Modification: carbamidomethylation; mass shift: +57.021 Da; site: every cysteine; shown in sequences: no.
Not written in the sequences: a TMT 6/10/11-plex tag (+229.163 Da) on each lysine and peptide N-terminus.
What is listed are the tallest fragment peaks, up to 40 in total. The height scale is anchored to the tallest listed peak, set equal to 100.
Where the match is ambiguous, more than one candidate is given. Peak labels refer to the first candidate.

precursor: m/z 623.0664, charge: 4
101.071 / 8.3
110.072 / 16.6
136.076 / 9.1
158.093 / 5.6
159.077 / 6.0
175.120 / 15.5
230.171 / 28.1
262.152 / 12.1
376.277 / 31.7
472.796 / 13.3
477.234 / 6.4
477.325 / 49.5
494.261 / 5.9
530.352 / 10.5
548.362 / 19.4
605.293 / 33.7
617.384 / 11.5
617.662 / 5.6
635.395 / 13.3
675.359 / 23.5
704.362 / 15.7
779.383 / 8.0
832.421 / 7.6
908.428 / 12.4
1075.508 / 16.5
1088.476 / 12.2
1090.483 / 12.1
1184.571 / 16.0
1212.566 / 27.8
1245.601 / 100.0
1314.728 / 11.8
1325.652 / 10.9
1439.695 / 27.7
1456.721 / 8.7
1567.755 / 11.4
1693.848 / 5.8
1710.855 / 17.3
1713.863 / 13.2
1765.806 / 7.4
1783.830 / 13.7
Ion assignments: y2 = 477.325; b3 = 605.293; y1 = 376.277; whole tag = 230.171; b8 = 1212.566; b10 = 1439.695; y3 = 548.362; Imm-H = 110.072; b7 = 1075.508; a8 = 1184.571; b4 = 704.362; b13 = 1783.830; y4 = 635.395; y4-H2O = 617.384; b11 = 1567.755; b9 = 1325.652; y3-H2O = 530.352; Imm-Q = 101.071; b5 = 832.421; b13-H2O = 1765.806; b2 = 477.234; int AS = 159.077
Interpretation: CSQVQQDHLNQTDASATK
ID confidence: 0.99
PTMs: only the fixed ones | Elemental formula: C96[13C]8H171N29[15N]2O37S | Error: -0.7 ppm | Explained intensity: 57% | Cleavages seen: 14 of 17 | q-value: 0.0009 | Order taken from the database: C1-S2, Q6-D7, T12-D13

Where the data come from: Material from Homo sapiens was analysed. Sample conditions: strain: iPSC line with NKX2-1 GFP and SFTPC tdTomato reporters; material: iPSC-derived alveolar epithelial type 2 cells; genotype: doxycycline-inducible KRAS G12D in AAVS1; extract: whole proteome; tmt mix: doxycycline vs vehicle. The digestion used trypsin. Recorded on Q Exactive HF-X. Fragment peaks have been charge-reduced to 1+ wherever their charge could be determined.